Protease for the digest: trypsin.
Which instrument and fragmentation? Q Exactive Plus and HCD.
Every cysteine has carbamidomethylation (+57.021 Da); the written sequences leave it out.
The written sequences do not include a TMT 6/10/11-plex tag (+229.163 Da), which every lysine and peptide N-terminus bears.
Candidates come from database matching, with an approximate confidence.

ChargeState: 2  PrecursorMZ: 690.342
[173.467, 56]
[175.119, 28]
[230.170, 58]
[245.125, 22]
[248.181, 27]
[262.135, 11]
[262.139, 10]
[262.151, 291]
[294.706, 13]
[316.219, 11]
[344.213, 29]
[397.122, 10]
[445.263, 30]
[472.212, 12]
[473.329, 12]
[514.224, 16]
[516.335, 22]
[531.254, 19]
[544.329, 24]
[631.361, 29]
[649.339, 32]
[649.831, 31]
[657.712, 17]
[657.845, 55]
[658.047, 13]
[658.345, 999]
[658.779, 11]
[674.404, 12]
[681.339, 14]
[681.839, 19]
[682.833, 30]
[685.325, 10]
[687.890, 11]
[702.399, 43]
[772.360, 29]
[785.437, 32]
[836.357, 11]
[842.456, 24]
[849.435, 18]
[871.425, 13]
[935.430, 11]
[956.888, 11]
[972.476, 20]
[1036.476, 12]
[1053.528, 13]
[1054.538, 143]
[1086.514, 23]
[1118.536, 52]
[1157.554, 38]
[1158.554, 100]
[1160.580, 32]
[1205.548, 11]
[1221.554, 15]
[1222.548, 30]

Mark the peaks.
y1 175.119; y2 262.151; y5 531.254; y8 836.357; y9 935.430; y10 1036.476; b1 344.213; b2 445.263; b3 544.329; b4 631.361; b5 702.399; b6 849.435; b9 1118.536; y2-17 245.125; y5-17 514.224; y7-64 685.325; y8-64 772.360; y9-64 871.425; y10-64 972.476; b6-64 785.437; b7-64 842.456; b9-64 1054.538; a1 316.219; a3 516.335; a5 674.404; precursor-64^2 658.345; precursor-18^2 681.339; tag ion 230.170; precursor-18^2 13C 681.839

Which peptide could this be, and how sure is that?
NTVSAM(+15.99)GPDSR 99%

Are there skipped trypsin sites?
Missed cleavages: none.

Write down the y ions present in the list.
y1, y2, y5, y8, y9 and y10.

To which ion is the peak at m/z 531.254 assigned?
mz=531.254; ion=y5; description=the last 5 residues (GPDSR), charge 1+